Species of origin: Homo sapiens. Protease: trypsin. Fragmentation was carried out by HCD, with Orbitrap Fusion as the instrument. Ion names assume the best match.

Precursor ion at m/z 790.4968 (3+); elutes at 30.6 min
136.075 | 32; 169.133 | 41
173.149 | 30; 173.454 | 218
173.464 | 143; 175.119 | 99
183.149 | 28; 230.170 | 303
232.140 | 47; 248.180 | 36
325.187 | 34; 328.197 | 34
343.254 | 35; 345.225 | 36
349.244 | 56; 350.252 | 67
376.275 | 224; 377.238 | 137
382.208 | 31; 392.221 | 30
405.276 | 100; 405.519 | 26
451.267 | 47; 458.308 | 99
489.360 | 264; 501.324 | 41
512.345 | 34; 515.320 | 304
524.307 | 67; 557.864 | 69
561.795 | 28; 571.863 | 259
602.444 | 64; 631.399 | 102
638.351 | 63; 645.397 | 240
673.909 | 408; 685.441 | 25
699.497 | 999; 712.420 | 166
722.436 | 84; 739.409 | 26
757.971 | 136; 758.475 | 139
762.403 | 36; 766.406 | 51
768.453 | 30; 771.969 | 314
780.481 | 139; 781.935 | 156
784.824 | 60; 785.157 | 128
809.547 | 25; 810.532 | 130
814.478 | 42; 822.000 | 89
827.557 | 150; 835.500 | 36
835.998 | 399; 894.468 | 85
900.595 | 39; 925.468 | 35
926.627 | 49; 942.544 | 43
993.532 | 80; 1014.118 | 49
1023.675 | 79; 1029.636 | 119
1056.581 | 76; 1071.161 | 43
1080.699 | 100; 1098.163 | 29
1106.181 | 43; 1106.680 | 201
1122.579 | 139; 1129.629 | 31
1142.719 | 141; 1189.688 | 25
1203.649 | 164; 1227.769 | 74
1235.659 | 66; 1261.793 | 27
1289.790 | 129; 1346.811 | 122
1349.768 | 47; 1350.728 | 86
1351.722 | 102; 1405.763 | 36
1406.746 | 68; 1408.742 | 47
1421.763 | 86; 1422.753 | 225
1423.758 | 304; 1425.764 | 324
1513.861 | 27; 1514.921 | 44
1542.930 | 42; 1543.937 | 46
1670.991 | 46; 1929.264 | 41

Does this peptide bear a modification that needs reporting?
Yes, a TMT 6/10/11-plex tag on the N-terminus, a TMT 6/10/11-plex tag on K3 and a TMT 6/10/11-plex tag on K15.

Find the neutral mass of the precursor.
It is 2368.469 Da, since (m/z − 1.00728) × 3 gives that value.

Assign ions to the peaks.
376.275 y1 | 489.360 y2 | 602.444 y3 | 699.497 y4 | 350.252 y4²⁺ | 827.557 y5 | 926.627 y6 | 1023.675 y7 | 512.345 y7²⁺ | 1080.699 y8 | 1227.769 y9 | 1014.118 y14²⁺ | 343.254 b1 | 900.595 b4 | 1029.636 b5 | 515.320 b5²⁺ | 1142.719 b6 | 571.863 b6²⁺ | 1289.790 b7 | 645.397 b7²⁺ | 1346.811 b8 | 673.909 b8²⁺ | 722.436 b9²⁺ | 1542.930 b10 | 771.969 b10²⁺ | 1670.991 b11 | 835.998 b11²⁺ | 810.532 y5-NH3 | 1261.793 a7 | 784.824 parent-NH3³⁺ | 325.187 internal-PVQ | 382.208 internal-GPVQ | 230.170 whole tag | 785.157 parent-NH3³⁺ isotope | 1543.937 b10 isotope

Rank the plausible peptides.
{"[TMT6plex]-IAK[TMT6plex]EEIFGPVQPILK[TMT6plex]": "99%"}
Likely co-fragmented peptide: [TMT6plex]-FFNQQVEILGR (2+, m/z 790.44): 175.119 y1 | 232.140 y2 | 345.225 y3 | 458.308 y4 | 524.307 b2 | 638.351 b3 | 766.406 b4 | 814.478 y7 | 894.468 b5 | 993.532 b6 | 1056.581 y9 | 1122.579 b7 | 1203.649 y10 | 1235.659 b8 | 1405.763 b10